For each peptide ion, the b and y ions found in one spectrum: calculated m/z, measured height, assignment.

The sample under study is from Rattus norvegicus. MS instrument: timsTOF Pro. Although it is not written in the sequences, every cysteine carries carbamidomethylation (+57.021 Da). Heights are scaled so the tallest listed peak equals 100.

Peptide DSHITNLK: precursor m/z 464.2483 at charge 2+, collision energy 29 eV
340.125 <100> [b3]; 453.209 <49> [b4]; 475.287 <57> [y4]; 554.257 <67> [b5]; 588.372 <72> [y5]; 668.300 <82> [b6]
725.430 <79> [y6]; 781.384 <8> [b7]

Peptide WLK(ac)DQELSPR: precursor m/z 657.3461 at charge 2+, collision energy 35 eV
272.172 <96> [y2]; 300.171 <51> [b2]; 359.204 <44> [y3]; 470.276 <51> [b3]; 472.288 <49> [y4]; 585.303 <29> [b4]
601.330 <57> [y5]; 729.389 <60> [y6]; 842.404 <57> [b6]; 844.416 <100> [y7]; 955.488 <34> [b7]; 1014.521 <71> [y8]
1042.520 <44> [b8]; 1127.605 <36> [y9]

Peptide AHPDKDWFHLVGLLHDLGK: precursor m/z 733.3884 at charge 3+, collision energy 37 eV
209.103 <15> [b2]; 317.218 <18> [y3]; 421.183 <10> [b4]; 432.245 <11> [y4]; 476.285 <17> [y9^2+]; 532.827 <16> [y10^2+]
567.759 <13> [b9^2+]; 569.304 <26> [y5]; 601.356 <14> [y11^2+]; 624.301 <13> [b10^2+]; 664.305 <12> [b6]; 673.836 <21> [b11^2+]
682.388 <15> [y6]; 702.346 <11> [b12^2+]; 758.888 <5> [b13^2+]; 767.930 <14> [y13^2+]; 795.472 <6> [y7]; 815.430 <7> [b14^2+]
825.444 <8> [y14^2+]; 852.494 <31> [y8]; 889.491 <18> [y15^2+]; 941.473 <14> [b16^2+]; 947.005 <15> [y16^2+]; 951.562 <26> [y9]
995.531 <100> [y17^2+]; 997.453 <3> [b8]; 998.015 <3> [b17^2+]; 1064.646 <9> [y10]; 1201.705 <10> [y11]

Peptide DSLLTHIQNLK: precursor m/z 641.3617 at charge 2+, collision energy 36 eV
316.150 <64> [b3]; 374.240 <52> [y3]; 429.234 <47> [b4]; 502.298 <49> [y4]; 530.282 <51> [b5]; 615.382 <54> [y5]
667.341 <63> [b6]; 752.441 <100> [y6]; 780.425 <29> [b7]; 853.489 <50> [y7]; 908.484 <28> [b8]; 966.573 <42> [y8]
1022.527 <36> [b9]